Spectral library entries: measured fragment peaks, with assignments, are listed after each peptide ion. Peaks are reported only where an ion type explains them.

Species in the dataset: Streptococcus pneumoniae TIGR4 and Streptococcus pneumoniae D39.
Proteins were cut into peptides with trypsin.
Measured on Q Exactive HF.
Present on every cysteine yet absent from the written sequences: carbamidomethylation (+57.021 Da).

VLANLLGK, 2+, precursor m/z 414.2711
m/z:72.081; height:100; ion:Imm-V
m/z:84.081; height:6; ion:Imm-K-NH3
m/z:86.097; height:86; ion:Imm-L/I
m/z:129.102; height:11; ion:y1-H2O
m/z:147.113; height:5; ion:y1
m/z:204.133; height:26; ion:y2
m/z:213.159; height:13; ion:b2
m/z:228.135; height:7; ion:internal-NL
m/z:299.170; height:58; ion:internal-LAN
m/z:317.218; height:30; ion:y3
m/z:412.254; height:9; ion:internal-LANL
m/z:430.305; height:6; ion:y4
m/z:544.343; height:6; ion:y5
m/z:615.378; height:18; ion:y6
P(correct): 0.99

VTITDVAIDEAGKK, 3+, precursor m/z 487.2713
m/z:129.103; height:67; ion:y1-H2O
m/z:130.085; height:27; ion:y1-NH3
m/z:147.113; height:38; ion:y1
m/z:173.128; height:100; ion:a2
m/z:201.124; height:54; ion:b2
m/z:330.164; height:26; ion:internal-ITD
m/z:403.266; height:23; ion:y4
m/z:532.317; height:30; ion:y5
m/z:647.343; height:64; ion:y6
m/z:648.338; height:23; ion:b13-H2O^2+
m/z:760.420; height:60; ion:y7
m/z:930.526; height:27; ion:y9
m/z:1045.534; height:26; ion:y10
P(correct): 0.99